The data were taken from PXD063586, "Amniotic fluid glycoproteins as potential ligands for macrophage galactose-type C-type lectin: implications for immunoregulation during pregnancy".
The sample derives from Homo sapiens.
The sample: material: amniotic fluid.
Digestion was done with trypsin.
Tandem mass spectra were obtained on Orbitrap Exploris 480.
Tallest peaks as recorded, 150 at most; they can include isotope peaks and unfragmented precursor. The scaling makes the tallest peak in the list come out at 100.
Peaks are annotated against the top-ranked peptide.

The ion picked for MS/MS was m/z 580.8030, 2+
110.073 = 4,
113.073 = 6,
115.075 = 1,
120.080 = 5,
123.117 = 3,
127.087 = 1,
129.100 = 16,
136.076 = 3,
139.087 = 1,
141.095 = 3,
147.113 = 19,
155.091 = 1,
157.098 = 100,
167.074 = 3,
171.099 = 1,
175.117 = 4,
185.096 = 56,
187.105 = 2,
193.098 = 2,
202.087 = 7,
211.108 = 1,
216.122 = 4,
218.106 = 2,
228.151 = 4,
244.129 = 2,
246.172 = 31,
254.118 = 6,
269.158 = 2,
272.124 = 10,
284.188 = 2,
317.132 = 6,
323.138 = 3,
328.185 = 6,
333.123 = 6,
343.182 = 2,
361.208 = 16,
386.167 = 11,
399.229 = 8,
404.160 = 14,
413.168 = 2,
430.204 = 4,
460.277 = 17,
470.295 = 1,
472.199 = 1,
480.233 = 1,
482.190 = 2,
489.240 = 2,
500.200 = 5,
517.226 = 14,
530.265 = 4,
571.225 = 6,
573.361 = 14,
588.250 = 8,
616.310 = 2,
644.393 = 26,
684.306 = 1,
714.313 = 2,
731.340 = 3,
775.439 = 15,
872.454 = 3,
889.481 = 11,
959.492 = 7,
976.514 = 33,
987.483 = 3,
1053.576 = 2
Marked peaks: 147.113: y1 +K; 361.208: y3 +DV; 460.277: y4 +V; 573.361: y5 +I; 644.393: y6 +A; 775.439: y7 +M; 889.481: y8 +N; 976.514: y9 +S; 272.124: b3 +[Delta:H(2)C(2)]-SAS; 386.167: b4 +N; 588.250: b6 +MA; 872.454: y8-NH3; 959.492: y9-NH3; 571.225: b6-NH3; 684.306: b7-NH3; 157.098: a2; 244.129: a3; 328.185: int. IVD; 333.123: int. SNM; 404.160: int. ASNM
ID: [Delta:H(2)C(2)]-SASNMAIVDVK
Assignment confidence: 75%
Other candidates: none
Precursor neutral mass: 1159.591 Da